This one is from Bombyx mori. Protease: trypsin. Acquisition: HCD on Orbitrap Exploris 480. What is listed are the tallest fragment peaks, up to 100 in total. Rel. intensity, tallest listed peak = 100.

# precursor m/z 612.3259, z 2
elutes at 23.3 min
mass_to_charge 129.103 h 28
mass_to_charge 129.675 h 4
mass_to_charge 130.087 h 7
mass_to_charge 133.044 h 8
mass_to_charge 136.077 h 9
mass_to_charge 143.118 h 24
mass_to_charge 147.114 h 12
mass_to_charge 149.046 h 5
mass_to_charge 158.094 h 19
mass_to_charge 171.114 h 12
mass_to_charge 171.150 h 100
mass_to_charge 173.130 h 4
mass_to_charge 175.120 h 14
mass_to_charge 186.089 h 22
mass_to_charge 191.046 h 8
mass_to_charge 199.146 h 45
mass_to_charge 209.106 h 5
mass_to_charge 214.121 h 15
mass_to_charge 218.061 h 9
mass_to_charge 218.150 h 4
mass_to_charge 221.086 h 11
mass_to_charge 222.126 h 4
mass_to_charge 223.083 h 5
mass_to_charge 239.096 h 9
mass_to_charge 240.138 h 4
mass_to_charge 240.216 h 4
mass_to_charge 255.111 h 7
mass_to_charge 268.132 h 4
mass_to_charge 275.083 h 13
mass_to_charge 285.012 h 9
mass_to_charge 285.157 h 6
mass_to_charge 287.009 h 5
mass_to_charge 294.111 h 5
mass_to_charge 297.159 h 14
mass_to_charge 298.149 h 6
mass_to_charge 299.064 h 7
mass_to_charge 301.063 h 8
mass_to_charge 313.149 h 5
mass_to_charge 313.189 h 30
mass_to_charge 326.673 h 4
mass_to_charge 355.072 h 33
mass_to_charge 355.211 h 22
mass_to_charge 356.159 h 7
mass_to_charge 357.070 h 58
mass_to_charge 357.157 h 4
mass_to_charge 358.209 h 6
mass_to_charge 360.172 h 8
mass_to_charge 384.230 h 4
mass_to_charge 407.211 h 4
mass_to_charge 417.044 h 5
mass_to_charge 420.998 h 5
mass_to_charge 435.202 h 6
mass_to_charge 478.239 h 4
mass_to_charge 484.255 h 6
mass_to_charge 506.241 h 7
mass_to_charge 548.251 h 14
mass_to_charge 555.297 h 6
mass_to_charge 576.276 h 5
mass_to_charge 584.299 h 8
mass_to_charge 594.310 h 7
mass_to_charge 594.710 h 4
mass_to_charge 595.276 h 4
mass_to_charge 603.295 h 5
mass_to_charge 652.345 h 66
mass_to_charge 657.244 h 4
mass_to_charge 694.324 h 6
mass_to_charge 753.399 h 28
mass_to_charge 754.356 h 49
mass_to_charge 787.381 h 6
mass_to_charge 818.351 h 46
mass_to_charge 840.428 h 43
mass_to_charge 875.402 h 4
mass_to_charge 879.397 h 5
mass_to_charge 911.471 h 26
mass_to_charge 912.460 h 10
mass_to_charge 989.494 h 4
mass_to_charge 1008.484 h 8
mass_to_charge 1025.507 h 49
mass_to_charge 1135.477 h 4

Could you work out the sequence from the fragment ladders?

The precursor at m/z 612.3259 with charge 2+ has a neutral mass of 1222.637 Da.

Reading from the C-terminal end, the y series starts at water plus a proton (19.018):
y1 147.114: +128.096 = K
y2 218.150: +71.036 = A
y3 355.211: +137.061 = H
y4 484.255: +129.044 = E
y5 555.297: +71.042 = A
y6 652.345: +97.048 = P
y7 753.399: +101.054 = T
y8 840.428: +87.029 = S
y9 911.471: +71.043 = A
y10 1025.507: +114.036 = N
Going from the last y ion to the whole peptide (MH+): 198.14 = possibly V + V

Start at 1.007 (a proton) and follow the b series from the N-terminus:
b2 199.146: +198.139 = possibly V + V
b3 313.189: +114.043 = N
b4 384.230: +71.041 = A

Combined: {198.139}NASTPAEHAK. These steps give only the mass of each gap.

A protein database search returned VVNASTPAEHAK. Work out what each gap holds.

The gap of 198.139 is VV, calculated 198.137.
The whole peptide comes to 1222.631 Da, against 1222.637 measured.

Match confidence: high
Annotation: 129.103 -> y1-H2O+, 130.087 -> y1-NH3+, 147.114 -> y1+, 158.094 -> internal-NA-CO, 171.150 -> a2+, 186.089 -> internal-NA, 199.146 -> b2+, 209.106 -> internal-HA, 214.121 -> internal-VN, 218.150 -> y2+, 285.157 -> internal-VNA, 313.189 -> b3+, 326.673 -> y6++, 355.211 -> y3+, 384.230 -> b4+, 435.202 -> internal-PAEH, 484.255 -> y4+, 506.241 -> internal-PAEHA, 555.297 -> y5+, 652.345 -> y6+, 753.399 -> y7+, 840.428 -> y8+, 911.471 -> y9+, 1008.484 -> y10-NH3+, 1025.507 -> y10+